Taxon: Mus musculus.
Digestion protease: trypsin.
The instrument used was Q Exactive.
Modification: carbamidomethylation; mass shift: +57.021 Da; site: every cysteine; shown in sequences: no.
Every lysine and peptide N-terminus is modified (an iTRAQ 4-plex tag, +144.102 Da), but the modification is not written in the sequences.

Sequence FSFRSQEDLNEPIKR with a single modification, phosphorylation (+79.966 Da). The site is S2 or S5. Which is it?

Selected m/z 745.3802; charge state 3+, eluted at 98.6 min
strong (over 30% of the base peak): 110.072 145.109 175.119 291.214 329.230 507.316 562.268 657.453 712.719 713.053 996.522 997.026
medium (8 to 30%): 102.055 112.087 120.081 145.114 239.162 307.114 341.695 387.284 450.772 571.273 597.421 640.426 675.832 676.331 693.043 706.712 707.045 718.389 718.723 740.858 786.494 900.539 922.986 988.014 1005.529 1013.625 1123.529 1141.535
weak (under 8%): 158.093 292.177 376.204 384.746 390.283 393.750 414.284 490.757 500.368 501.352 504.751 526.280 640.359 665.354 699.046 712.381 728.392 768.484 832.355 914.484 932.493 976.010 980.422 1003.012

There is a fit between b4++ at 341.695 and b3 at 526.280 and S5, and none between b4++ at 341.695 and b3 at 526.280 and S2. The modified site is S5, giving FSFRS[+79.9663]QEDLNEPIKR.

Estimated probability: 0.99
Peak assignments: 102.055 (imm. E), 112.087 (imm. R-NH3), 120.081 (imm. F), 145.109 (cleaved tag), 158.093 (y1-NH3), 175.119 (y1), 292.177 (b1), 329.230 (y4++), 341.695 (b4++), 376.204 (b5-H3PO4++), 384.746 (y5-H2O++), 393.750 (y5++), 450.772 (y6++), 504.751 (b7-H3PO4++), 507.316 (y7++), 526.280 (b3), 562.268 (b8-H3PO4++), 640.426 (y4-NH3), 657.453 (y4), 665.354 (b4-NH3), 675.832 (b10-H3PO4++), 676.331 (b10-H3PO4++ iso1), 712.719 (prec-H3PO4+++), 713.053 (prec-H3PO4+++ iso1), 768.484 (y5-H2O), 786.494 (y5), 832.355 (b5-NH3), 900.539 (y6), 922.986 (y14-H3PO4++), 1013.625 (y7), 1123.529 (b8-H3PO4)